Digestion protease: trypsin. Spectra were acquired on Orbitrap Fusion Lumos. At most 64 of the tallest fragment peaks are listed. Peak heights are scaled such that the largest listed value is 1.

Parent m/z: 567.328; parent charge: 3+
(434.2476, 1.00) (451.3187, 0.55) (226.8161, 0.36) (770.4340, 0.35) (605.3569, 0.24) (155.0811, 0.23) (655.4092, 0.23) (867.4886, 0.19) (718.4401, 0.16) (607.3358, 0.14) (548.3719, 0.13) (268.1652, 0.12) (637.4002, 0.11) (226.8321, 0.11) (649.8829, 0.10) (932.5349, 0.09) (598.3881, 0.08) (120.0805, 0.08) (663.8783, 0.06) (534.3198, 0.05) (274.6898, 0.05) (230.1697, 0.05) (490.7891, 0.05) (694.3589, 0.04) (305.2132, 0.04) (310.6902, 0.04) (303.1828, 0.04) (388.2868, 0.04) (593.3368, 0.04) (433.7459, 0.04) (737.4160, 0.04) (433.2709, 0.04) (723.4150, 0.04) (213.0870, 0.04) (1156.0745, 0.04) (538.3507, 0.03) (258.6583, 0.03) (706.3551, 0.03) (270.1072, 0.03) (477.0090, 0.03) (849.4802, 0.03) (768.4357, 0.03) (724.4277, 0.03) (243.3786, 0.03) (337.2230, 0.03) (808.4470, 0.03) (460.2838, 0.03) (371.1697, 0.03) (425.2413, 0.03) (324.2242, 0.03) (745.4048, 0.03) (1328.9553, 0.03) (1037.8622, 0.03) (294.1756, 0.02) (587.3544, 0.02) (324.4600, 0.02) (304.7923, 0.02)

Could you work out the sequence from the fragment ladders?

A neutral mass of 1698.962 Da follows from the precursor at m/z 567.328 with charge 3+.

y series (read from the C-terminus; start 19.018, water plus a proton):
y1 451.3187: +432.3009 = K(+304.21)
y2 637.4002: +186.0815 = W
y3 768.4357: +131.0355 = M
Last y -> MH+ (whole peptide): 931.53 = unidentified residues

b series, read from the N-terminus, beginning at a proton (1.007):
b1 433.2709: +432.2636 = Q with the terminal +304.21
b2 534.3198: +101.0489 = T
b3 605.3569: +71.0371 = A
b4 718.4401: +113.0832 = L/I
b6 932.5349: +214.0948 = tentatively D + V, order unknown
The whole peptide (MH+ - H2O) lies 749.42 above the last b ion, matching unidentified residues

These steps get as far as (+304.21)-QTAL[gap 214.0948]MWK(+304.21), leaving the gaps open. Leu and Ile weigh the same, so both are written L.

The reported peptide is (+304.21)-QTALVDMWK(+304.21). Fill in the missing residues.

214.0948 Da is VD, whose residues add up to 214.095.
Its calculated mass is 1698.962 Da, and the precursor gives 1698.962.

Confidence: 0.99
Fragment ions: 451.3187 -> y1, 605.3569 -> b3, 718.4401 -> b4, 637.4002 -> y2, 932.5349 -> b6, 534.3198 -> b2, 305.2132 -> cleaved tag, 310.6902 -> y2-NH3 2+, 433.2709 -> b1, 768.4357 -> y3